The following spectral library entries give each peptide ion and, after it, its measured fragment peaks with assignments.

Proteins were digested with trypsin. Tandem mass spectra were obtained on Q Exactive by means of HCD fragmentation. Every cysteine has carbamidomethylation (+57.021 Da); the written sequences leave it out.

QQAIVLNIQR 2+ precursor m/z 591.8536
[129.066 17]
[146.092 17]
[157.133 18]
[170.092 18]
[175.119 42] "y1"
[188.103 15]
[198.087 41]
[200.103 39]
[205.064 17]
[211.119 16]
[216.098 19]
[229.117 15]
[239.115 29] "b2-H2O"
[240.096 37] "b2-NH3"
[252.133 15]
[280.130 15]
[297.154 20]
[298.139 16]
[311.134 57] "b3-NH3"
[355.070 17]
[396.225 16]
[424.220 15] "b4-NH3"
[426.197 15]
[442.228 18]
[530.303 25] "y4"
[555.322 100]
[582.845 39] "parent-H2O^2"
[583.789 80]
[643.388 55] "y5"
[670.351 67]
[741.388 90]
[742.457 84] "y6"
[765.388 18]
[784.426 18]
[852.421 25]
[855.541 40] "y7"
[870.430 87]
[926.577 65] "y8"
[969.498 58]
[1056.529 22]
Confidence in the match: 99%

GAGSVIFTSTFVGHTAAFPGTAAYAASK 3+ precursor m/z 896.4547
[110.071 13] "Imm-H"
[120.081 18] "Imm-F"
[129.066 22] "b2"
[147.112 15] "y1"
[186.086 15] "b3"
[226.118 26]
[234.145 31] "y2"
[255.108 54] "b4-H2O"
[273.118 34] "b4"
[280.128 12]
[297.154 14] "y6-NH3^2"
[305.180 30] "y3"
[309.156 17]
[326.181 38]
[327.163 18] "internal-PGTA"
[337.149 27]
[344.193 32] "a5"
[354.176 59] "b5-H2O"
[372.187 38] "b5"
[376.218 28] "y4"
[457.276 15]
[467.259 22] "b6-H2O"
[539.279 25] "y5"
[610.315 13] "y6"
[936.477 100] "y10"
[978.469 17]
[1028.513 30] "y21^2"
[1083.542 22] "y11"
[1093.534 16] "y22-NH3^2"
[1102.053 28] "y22^2"
[1102.536 43]
[1120.524 19]
[1121.543 12]
[1154.588 18] "y12"
[1158.592 26] "y23^2"
[1225.622 26] "y13"
[1267.607 16]
[1326.663 26] "y14"
[1380.685 12]
[1520.742 25] "y16"
Confidence in the match: 99%

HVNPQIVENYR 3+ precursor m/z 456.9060
[110.071 26] "Imm-H"
[115.087 13]
[120.081 27]
[129.102 30]
[130.086 14]
[133.061 54]
[136.075 26] "Imm-Y"
[147.112 24]
[157.133 20]
[158.092 15] "y1-NH3"
[175.119 69] "y1"
[200.139 10]
[209.056 11]
[224.619 15] "b4^2"
[226.082 13] "internal-EN-H2O"
[226.118 22] "internal-PQ"
[227.065 21]
[233.131 21]
[237.134 17] "b2"
[244.092 52] "internal-EN"
[257.160 18]
[258.144 16]
[274.186 18]
[321.155 11] "y2-NH3"
[333.166 61] "b3-H2O"
[341.107 14]
[351.176 60] "b3"
[358.134 18]
[373.255 30]
[440.224 11]
[444.292 100]
[452.225 22] "y3"
[465.258 27]
[557.378 39]
[576.286 40] "b5"
[581.266 56] "y4"
[654.393 14]
[671.418 89]
[680.335 67] "y5"
[793.420 28] "y6"
Confidence in the match: 99%

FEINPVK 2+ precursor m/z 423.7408
[110.071 11]
[120.071 6]
[120.081 100] "Imm-F"
[129.102 18] "y1-H2O"
[130.086 9] "y1-NH3"
[136.075 10]
[143.118 33]
[147.113 18] "y1"
[149.023 32]
[169.133 7]
[171.113 14]
[175.119 19]
[183.055 5]
[186.090 6]
[197.128 8]
[204.133 7]
[207.113 11]
[217.137 14]
[221.961 36]
[223.094 6]
[226.154 7]
[228.135 6]
[235.108 7]
[239.971 34]
[244.165 30]
[249.123 24] "a2"
[254.887 6]
[266.958 15]
[267.030 7]
[277.118 12] "b2"
[278.023 30]
[296.033 14]
[343.233 27] "y3"
[379.082 9]
[430.229 9]
[457.275 8] "y4"
[570.362 15] "y5"
[577.303 13]
[676.363 8]
[699.398 11] "y6"
Confidence in the match: 95%